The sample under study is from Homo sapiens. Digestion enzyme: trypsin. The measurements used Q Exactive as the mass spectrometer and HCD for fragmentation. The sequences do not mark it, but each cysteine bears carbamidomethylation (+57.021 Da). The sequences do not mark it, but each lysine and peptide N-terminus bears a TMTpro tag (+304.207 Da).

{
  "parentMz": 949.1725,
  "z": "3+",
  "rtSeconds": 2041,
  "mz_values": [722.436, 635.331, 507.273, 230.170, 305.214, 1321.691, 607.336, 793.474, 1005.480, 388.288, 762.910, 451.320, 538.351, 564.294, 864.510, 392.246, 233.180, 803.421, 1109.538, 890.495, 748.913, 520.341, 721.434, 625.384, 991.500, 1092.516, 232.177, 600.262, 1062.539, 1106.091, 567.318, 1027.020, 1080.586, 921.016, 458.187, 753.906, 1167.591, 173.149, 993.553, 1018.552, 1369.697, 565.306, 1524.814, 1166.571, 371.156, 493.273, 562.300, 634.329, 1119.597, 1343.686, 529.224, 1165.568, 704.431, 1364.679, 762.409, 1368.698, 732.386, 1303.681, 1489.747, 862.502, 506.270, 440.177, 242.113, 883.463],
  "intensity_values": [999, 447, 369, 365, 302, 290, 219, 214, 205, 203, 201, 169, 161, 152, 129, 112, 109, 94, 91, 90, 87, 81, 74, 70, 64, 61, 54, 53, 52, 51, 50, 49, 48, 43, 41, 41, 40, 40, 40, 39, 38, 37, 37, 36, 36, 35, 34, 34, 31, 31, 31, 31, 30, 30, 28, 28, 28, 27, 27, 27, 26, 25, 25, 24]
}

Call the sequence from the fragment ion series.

The precursor m/z of 949.1725 at charge 3+ translates to a neutral mass of 2844.496 Da.

Series: y; read from: C-terminus; start: water plus a proton (19.018):
y1 451.320: +432.302 = K(+304.21)
y2 538.351: +87.031 = S
y3 625.384: +87.033 = S
y4 722.436: +97.052 = P
y5 793.474: +71.038 = A
y6 864.510: +71.036 = A
y7 993.553: +129.043 = E
y8 1080.586: +87.033 = S
y 1321.691: +241.105 = a stretch that the mass alone does not identify
From the last y ion to the whole peptide (MH+): 1523.81 = a stretch that the mass alone does not identify

b ions in order from the N-terminus, measured from a proton (1.007):
b1 392.246: +391.239 = S with the terminal +304.21
b2 507.273: +115.027 = D
b3 564.294: +57.021 = G
b4 635.331: +71.037 = A
b5 732.386: +97.055 = P
b6 803.421: +71.035 = A
b8 1005.480: +202.059 = maybe A + M, or D + S; order not shown
b9 1092.516: +87.036 = S
b10 1524.814: +432.298 = K(+304.21)

What the steps support is SDGAPA[gap 202.059]SK[gap 241.105]SEAAPSSK; they leave the rest open.

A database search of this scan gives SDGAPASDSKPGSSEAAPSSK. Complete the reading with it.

The gap of 202.059 is SD, calculated 202.059.
The gap of 241.105 is PGS, calculated 241.106.
Peptide mass: 2844.492 Da (calculated).

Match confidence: 99%
Ions assigned: y1 (451.320), y2 (538.351), y3 (625.384), y4 (722.436), y5 (793.474), y6 (864.510), y7 (993.553), y8 (1080.586), y11 (1321.691), y13++ (921.016), y17++ (1106.091), b1 (392.246), b2 (507.273), b3 (564.294), b4 (635.331), b5 (732.386), b6 (803.421), b8 (1005.480), b9 (1092.516), b10 (1524.814), b10++ (762.910), b13++ (883.463), b15++ (991.500), b16++ (1027.020), b17++ (1062.539), y2-H2O (520.341), y4-H2O (704.431), y11-H2O (1303.681), b10-H2O++ (753.906), a4 (607.336), int PGS (242.113), int PASD (371.156), int PASDS (458.187), int PGSSEA (529.224), int PASDSK (890.495), whole tag (305.214)